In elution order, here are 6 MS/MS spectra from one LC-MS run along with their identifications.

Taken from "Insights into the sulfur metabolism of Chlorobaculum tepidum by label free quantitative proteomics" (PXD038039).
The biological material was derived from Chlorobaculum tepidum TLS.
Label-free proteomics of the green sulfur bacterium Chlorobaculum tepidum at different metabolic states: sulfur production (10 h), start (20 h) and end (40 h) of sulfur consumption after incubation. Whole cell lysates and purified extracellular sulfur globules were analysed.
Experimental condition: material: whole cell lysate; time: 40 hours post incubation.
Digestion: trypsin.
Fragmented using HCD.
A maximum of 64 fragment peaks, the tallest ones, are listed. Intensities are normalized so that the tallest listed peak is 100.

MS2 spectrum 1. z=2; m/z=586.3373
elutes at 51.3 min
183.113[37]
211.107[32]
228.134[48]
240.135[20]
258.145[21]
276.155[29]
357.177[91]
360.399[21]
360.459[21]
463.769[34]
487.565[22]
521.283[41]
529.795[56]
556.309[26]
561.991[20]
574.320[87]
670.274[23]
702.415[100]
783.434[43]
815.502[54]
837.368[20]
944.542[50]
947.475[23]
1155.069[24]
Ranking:
- INEIKGQIEK [0.99]
Mods: none | Matched intensity: 76% | Neutral mass: 1170.660 Da
Ions assigned: 211.107 = b2-NH3 | 228.134 = b2 | 258.145 = y2-H2O | 276.155 = y2 | 357.177 = b3 | 463.769 = y8-H2O++ | 521.283 = y9-NH3++ | 529.795 = y9++ | 556.309 = y5-H2O | 574.320 = y5 | 702.415 = y6 | 783.434 = b7 | 815.502 = y7 | 944.542 = y8

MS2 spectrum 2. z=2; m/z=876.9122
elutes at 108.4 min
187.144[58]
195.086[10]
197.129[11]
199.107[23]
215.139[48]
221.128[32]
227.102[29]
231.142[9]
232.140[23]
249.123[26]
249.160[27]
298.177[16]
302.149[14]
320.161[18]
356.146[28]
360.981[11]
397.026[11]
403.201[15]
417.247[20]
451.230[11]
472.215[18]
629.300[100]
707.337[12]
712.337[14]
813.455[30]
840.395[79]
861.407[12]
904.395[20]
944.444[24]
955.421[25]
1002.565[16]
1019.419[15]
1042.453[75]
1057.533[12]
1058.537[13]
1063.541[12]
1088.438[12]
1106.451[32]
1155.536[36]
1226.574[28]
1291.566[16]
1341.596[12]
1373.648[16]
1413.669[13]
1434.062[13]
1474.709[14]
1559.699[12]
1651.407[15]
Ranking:
- TLTFALSDGAM(ox)PGNEGR [0.90]
Mods: oxidation on M11 | Matched intensity: 56% | Neutral mass: 1751.810 Da
Ions assigned: 187.144 = a2 | 197.129 = b2-H2O | 215.139 = b2 | 232.140 = y2 | 298.177 = b3-H2O | 302.149 = TFA-H2O internal | 320.161 = TFA internal | 629.300 = y6 | 712.337 = y7-CH4SO | 840.395 = y9-CH4SO | 904.395 = y9 | 955.421 = y10-CH4SO | 1019.419 = y10 | 1042.453 = y11-CH4SO | 1088.438 = y11-H2O | 1106.451 = y11 | 1155.536 = y12-CH4SO | 1226.574 = y13-CH4SO | 1373.648 = y14-CH4SO

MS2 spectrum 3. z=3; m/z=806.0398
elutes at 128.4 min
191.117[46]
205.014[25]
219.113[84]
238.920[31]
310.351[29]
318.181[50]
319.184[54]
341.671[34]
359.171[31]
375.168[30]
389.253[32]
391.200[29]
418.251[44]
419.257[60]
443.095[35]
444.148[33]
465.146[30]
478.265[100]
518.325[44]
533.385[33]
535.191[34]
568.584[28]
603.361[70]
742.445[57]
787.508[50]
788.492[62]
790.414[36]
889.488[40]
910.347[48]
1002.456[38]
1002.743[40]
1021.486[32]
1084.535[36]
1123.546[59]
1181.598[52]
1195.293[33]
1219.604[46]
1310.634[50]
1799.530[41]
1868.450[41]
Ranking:
- AFASVGM(ox)DDPVEYEVRPNYLQ [0.90]
Mods: oxidation on M7 | Matched intensity: 26% | Neutral mass: 2415.098 Da
Ions assigned: 191.117 = a2 | 219.113 = b2 | 359.171 = b4-H2O | 375.168 = PNY internal | 391.200 = NYL internal | 790.414 = y6 | 889.488 = y7 | 910.347 = b9 | 1181.598 = y9 | 1310.634 = y10

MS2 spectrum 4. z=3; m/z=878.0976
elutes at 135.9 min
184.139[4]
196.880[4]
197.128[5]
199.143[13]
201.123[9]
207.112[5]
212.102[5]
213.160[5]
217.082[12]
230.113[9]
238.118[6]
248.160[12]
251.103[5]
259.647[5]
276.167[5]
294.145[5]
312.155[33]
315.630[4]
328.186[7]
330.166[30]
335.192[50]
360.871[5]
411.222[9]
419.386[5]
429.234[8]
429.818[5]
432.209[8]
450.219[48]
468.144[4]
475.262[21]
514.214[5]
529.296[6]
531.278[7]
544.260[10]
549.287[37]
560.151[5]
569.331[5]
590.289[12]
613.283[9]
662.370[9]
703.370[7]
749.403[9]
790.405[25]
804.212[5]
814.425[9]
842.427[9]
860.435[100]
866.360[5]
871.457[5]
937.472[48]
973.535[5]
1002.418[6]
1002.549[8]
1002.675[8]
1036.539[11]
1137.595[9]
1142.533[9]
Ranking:
- VVTQTINDSDSYATTVFSLDAQTR [0.90]
Mods: none | Matched intensity: 25% | Neutral mass: 2631.271 Da
Ions assigned: 199.143 = b2 | 276.167 = y2 | 411.222 = b4-NH3 | 475.262 = y4 | 529.296 = b5 | 590.289 = y5 | 703.370 = y6 | 790.405 = y7 | 871.457 = b8 | 937.472 = y8 | 1036.539 = y9 | 1137.595 = y10 | 1142.533 = b11-H2O

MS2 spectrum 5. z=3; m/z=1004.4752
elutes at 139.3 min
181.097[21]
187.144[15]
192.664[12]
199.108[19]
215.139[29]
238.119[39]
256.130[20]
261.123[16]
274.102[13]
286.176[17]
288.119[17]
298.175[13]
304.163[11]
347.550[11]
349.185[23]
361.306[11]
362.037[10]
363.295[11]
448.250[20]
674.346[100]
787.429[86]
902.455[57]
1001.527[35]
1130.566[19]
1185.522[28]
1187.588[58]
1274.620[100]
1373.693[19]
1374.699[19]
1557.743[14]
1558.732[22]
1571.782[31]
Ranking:
- TADFSSEASFAAPSAPTVSGEVDLPEVSSR [0.90]
Mods: none | Matched intensity: 77% | Neutral mass: 3010.404 Da
Ions assigned: 181.097 = PT-H2O internal | 199.108 = PT internal | 238.119 = APS-H2O internal | 256.130 = APS internal | 274.102 = SGE internal | 288.119 = b3 | 298.175 = PTV internal | 349.185 = y3 | 448.250 = y4 | 674.346 = y6 | 787.429 = y7 | 902.455 = y8 | 1001.527 = y9 | 1130.566 = y10 | 1187.588 = y11 | 1274.620 = y12 | 1373.693 = y13 | 1374.699 = y13 isotope | 1571.782 = y15

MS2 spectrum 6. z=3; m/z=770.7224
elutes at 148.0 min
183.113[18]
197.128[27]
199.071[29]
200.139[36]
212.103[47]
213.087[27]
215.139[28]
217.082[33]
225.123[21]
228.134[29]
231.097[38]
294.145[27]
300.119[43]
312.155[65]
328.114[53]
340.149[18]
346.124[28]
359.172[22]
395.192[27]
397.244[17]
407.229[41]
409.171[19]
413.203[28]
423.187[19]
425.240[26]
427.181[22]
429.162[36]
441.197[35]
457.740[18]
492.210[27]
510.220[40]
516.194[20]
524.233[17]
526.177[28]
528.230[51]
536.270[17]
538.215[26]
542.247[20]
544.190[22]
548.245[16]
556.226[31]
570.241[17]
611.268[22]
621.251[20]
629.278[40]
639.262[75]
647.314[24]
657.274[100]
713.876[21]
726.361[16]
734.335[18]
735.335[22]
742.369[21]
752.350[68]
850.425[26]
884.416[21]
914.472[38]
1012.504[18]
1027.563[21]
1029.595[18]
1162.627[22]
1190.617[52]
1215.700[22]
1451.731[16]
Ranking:
- ERFDVPVAIYHVSGEYAMVK [0.90]
Mods: none | Matched intensity: 14% | Neutral mass: 2309.145 Da
Ions assigned: 457.740 = b8++ | 548.245 = b4 | 647.314 = b5 | 713.876 = b12++ | 726.361 = b6-H2O | 850.425 = b15++ | 884.416 = y8 | 914.472 = b8 | 1027.563 = b9 | 1162.627 = a10 | 1190.617 = b10